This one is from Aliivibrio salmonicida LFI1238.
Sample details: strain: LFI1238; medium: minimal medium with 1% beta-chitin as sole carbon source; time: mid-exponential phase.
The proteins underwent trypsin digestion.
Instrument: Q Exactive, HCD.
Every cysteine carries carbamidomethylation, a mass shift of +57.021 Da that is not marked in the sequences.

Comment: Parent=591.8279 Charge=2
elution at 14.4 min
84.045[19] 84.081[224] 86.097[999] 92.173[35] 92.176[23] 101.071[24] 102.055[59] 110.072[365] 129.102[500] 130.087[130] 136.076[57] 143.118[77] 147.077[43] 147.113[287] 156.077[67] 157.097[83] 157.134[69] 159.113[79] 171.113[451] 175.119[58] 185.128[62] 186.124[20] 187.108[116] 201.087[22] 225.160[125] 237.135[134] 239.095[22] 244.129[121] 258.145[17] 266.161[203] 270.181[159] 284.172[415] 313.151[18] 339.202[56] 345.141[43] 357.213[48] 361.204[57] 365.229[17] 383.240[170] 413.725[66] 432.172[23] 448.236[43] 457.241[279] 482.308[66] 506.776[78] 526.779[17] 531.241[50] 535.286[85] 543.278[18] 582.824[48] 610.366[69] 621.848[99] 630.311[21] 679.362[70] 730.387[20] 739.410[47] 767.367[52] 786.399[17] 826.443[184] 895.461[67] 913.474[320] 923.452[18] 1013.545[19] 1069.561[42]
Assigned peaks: 147.113 = y1 +K, 284.172 = y2 +H, 383.240 = y3 +V, 482.308 = y4 +V, 610.366 = y5 +Q, 739.410 = y6 +E, 826.443 = y7 +S, 413.725 = y7^2, 913.474 = y8 +S, 457.241 = y8^2, 506.776 = y9^2 +V, 1069.561 = y10 +G, 535.286 = y10^2, 171.113 = b2 +LG, 270.181 = b3 +V, 357.213 = b4 +S, 129.102 = y1-H2O, 130.087 = y1-NH3, 266.161 = y2-H2O, 365.229 = y3-H2O, 361.204 = y6-H2O^2, 895.461 = y8-H2O, 448.236 = y8-H2O^2, 339.202 = b4-H2O, 143.118 = a2, 582.824 = parent-H2O^2, 157.097 = int. GV, 159.113 = int. VS-CO, 187.108 = int. VS, 237.135 = int. VH, 244.129 = int. GVS, 345.141 = int. SEQ, 432.172 = int. SSEQ, 84.045 = Imm-E-H2O, 84.081 = Imm-K-NH3, 86.097 = Imm-L/I, 101.071 = Imm-Q, 102.055 = Imm-E, 110.072 = Imm-H
Peptide call: LGVSSEQVVHK (99%)
Calculated mass: 1181.6404 Da; Precursor mass error: +0.7 ppm; Bond coverage: 10 of 10; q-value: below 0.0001; Protein: dTDP-glucose 4,6-dehydratase (rmlB, B6EPD7); Protein positions: 350-360; Taxon: Aliivibrio salmonicida; Residues the ladder does not order: none